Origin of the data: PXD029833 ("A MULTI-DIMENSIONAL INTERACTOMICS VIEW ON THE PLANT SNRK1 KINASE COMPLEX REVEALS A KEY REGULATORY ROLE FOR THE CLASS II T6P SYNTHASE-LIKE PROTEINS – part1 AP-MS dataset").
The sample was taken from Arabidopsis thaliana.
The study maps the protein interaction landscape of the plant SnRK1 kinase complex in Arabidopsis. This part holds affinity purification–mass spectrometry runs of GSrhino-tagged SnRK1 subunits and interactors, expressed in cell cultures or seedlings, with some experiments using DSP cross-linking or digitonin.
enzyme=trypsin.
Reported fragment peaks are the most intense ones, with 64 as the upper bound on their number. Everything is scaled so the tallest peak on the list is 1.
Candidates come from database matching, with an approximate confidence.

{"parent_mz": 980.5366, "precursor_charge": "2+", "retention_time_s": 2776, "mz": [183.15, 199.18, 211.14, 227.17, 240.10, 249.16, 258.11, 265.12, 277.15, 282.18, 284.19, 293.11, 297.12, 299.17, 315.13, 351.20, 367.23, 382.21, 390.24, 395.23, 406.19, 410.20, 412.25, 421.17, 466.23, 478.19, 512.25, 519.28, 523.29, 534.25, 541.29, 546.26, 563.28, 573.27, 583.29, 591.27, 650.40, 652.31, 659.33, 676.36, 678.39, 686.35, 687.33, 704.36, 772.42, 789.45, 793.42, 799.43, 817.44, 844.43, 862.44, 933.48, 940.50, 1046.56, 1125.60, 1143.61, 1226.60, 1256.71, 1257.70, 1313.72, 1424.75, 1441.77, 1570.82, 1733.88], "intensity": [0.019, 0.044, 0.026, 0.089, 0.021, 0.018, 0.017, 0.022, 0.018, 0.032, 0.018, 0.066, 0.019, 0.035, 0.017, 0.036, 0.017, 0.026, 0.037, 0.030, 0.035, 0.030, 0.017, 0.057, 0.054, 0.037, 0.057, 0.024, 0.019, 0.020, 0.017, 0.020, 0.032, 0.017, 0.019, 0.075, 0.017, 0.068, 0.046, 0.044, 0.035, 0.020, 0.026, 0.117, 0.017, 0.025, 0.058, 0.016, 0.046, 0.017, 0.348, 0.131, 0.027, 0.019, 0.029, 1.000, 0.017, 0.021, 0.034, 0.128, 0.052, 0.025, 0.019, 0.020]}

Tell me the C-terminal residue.
Lysine, i.e. K.

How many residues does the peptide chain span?
Number of residues: 17.

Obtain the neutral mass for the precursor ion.
With 1.00728 as the proton mass, (m/z − 1.00728) × 2 = 1959.059 Da.

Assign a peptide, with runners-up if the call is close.
ILYEQGIPLAPLWDFGK
Match probability: 99%

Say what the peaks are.
int. IP-CO at 183.15, a2 at 199.18, int. IP at 211.14, b2 at 227.17, int. EQ-H2O at 240.10, int. LY-CO at 249.16, int. EQ at 258.11, int. YE-CO at 265.12, int. LY at 277.15, int. PLA at 282.18, int. YE at 293.11, int. EQG-H2O at 297.12, int. QGI at 299.17, int. EQG at 315.13, y3 at 351.20, b3 at 390.24, int. LYE at 406.19, int. YEQ at 421.17, y4 at 466.23, int. YEQG at 478.19, int. PLWD at 512.25, b4 at 519.28, int. LYEQ at 534.25, y5 at 652.31, a6 at 676.36, int. PLAPLW at 678.39, b6-H2O at 686.35, b6-NH3 at 687.33, b6 at 704.36, a7 at 789.45, b7-H2O at 799.43, b7 at 817.44, y7-H2O at 844.43, y7 at 862.44, y8 at 933.48, y9 at 1046.56, y10-H2O at 1125.60, y10 at 1143.61, y12 at 1313.72, y13-NH3 at 1424.75, y13 at 1441.77, y14 at 1570.82, y15 at 1733.88

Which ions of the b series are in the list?
b2, b3, b4, b6 and b7.

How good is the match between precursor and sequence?
Using the theoretical m/z of 980.5326, one obtains an error of +4.1 ppm.